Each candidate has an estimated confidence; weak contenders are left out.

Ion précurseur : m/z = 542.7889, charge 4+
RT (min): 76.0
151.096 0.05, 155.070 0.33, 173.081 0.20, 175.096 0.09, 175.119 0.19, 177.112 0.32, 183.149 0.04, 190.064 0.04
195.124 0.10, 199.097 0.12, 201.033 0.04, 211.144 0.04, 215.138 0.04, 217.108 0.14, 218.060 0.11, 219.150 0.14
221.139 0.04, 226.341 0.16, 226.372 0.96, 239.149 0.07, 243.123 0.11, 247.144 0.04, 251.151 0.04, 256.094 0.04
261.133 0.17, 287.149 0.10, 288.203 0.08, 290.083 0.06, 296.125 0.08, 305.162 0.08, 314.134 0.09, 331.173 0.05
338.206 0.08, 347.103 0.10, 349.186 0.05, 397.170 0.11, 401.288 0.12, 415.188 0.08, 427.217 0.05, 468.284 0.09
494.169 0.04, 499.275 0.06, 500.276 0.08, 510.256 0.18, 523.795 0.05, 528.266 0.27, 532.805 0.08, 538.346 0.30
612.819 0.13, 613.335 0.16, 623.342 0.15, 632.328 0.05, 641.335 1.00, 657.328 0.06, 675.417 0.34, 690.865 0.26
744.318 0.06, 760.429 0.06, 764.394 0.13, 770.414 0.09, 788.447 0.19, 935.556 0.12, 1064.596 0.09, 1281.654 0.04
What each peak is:
- y1, 175.119
- a2, 183.149
- internal GC(cam)-CO, 190.064
- b2, 211.144
- internal TI, 215.138
- internal GC(cam), 218.060
- internal FV-CO, 219.150
- internal FV, 247.144
- internal LH, 251.151
- y2, 288.203
- internal C(cam)E, 290.083
- internal PSE-H2O, 296.125
- internal PSE, 314.134
- y5++, 338.206
- internal GC(cam)E, 347.103
- y3, 401.288
- b4, 427.217
- y7++, 468.284
- internal GC(cam)EF, 494.169
- b5-H2O, 510.256
- y8-H2O++, 523.795
- b5, 528.266
- y8++, 532.805
- y4, 538.346
- y9++, 612.819
- b6-H2O, 623.342
- y10-H2O++, 632.328
- y10++, 641.335
- y11++, 690.865
- y12++, 764.394
- b7-H2O, 770.414
- y7, 935.556
- y8, 1064.596
- y10, 1281.654
Call: LPSETIFVGC(cam)EFLHHLLR 99%
Modified residues: carbamidomethylation on C10 | Backbone bonds with an ion: 14 of 17 | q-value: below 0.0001 | Protein match: Gem-associated protein 4 (GEMIN4, P57678) | Location: 308-325 | Taxon: Homo sapiens | Measured neutral mass: 2167.126 Da

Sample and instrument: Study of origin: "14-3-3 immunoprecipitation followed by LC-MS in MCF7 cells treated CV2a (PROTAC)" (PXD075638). Organism(s): Homo sapiens. The protease here was trypsin. Data were collected with HCD fragmentation on Orbitrap Exploris 480.